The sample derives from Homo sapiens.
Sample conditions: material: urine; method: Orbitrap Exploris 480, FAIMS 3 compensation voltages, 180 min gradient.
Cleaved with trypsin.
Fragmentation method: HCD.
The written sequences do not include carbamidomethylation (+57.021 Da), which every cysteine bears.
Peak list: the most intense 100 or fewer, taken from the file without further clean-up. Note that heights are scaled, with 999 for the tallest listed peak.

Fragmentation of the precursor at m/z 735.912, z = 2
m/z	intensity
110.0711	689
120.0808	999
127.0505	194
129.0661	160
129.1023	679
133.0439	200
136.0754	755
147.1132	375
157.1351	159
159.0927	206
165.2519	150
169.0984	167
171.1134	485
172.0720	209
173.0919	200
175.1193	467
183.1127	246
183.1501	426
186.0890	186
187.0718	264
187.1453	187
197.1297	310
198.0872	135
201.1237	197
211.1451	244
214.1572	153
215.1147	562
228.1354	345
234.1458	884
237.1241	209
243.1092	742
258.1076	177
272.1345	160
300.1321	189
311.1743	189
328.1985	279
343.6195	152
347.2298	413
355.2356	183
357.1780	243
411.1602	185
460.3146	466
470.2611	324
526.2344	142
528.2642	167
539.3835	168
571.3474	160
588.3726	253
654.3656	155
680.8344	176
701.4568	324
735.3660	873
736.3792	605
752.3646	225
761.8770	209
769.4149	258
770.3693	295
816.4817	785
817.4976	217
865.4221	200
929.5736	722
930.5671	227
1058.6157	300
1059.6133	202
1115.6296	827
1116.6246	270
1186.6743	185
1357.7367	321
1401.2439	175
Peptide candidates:
#1 IGGGAGEIDLQILSK (99%)
Molecular formula: C64H111N17O22 | Backbone bonds with an ion: 14 of 14 | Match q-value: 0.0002 | Species: Homo sapiens
Explained peaks: y1 at 147.11, y2 at 234.15, y3 at 347.23, y4 at 460.31, y5 at 588.37, y6 at 701.46, y7 at 816.48, y8 at 929.57, y9 at 1058.62, y10 at 1115.63, y11 at 1186.67, y14 at 1357.74, b2 at 171.11, b3 at 228.14, b9 at 770.37, y1-18 at 129.10, y5-17 at 571.35, b9-18 at 752.36, internal-GGG at 172.07, internal-GGA at 186.09, internal-GGGA at 243.11, internal-AGE at 258.11, internal-LQI at 355.24, internal-DLQ at 357.18, internal-IDLQ at 470.26, y9 isotope at 1059.61, y10 isotope at 1116.62